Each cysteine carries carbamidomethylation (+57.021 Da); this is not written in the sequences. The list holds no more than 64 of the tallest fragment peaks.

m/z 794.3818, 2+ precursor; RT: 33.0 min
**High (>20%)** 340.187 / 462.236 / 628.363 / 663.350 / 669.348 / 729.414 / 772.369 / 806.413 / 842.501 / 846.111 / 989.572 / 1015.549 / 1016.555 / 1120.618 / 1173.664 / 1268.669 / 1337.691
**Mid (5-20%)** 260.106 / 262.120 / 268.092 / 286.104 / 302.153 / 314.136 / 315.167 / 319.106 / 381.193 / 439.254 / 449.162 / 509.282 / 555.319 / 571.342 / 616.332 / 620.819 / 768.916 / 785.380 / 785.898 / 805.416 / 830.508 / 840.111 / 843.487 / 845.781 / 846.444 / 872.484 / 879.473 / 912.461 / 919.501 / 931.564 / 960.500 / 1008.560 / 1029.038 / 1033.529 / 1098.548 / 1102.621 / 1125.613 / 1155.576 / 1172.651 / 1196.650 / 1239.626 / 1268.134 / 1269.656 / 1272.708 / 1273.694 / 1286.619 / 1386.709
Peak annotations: 912.461 y8, 1098.548 y10, 1155.576 y11, 1286.619 y12, 302.153 b3, 785.380 precursor-H2O(2+)
Best hit: AMVMGSVMASFTVEK
Estimated confidence: 0.90
Alternatives: n/a
Mods: none
Calculated monoisotopic mass: 1586.7507 Da
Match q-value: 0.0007
Neutral mass: 1586.749 Da
Looks chimeric with: DTSYMFITGPDVIK (2+), giving 729.414 y7, 842.501 y8, 989.572 y9, 1120.618 y10

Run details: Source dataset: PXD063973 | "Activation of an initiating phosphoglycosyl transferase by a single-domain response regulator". The sample material stems from Myxococcus xanthus DK 1622. Experimental condition: strain: DK1622 background; material: cells. For digestion, trypsin was used. Acquisition details: instrument Orbitrap Exploris 480, fragmentation HCD.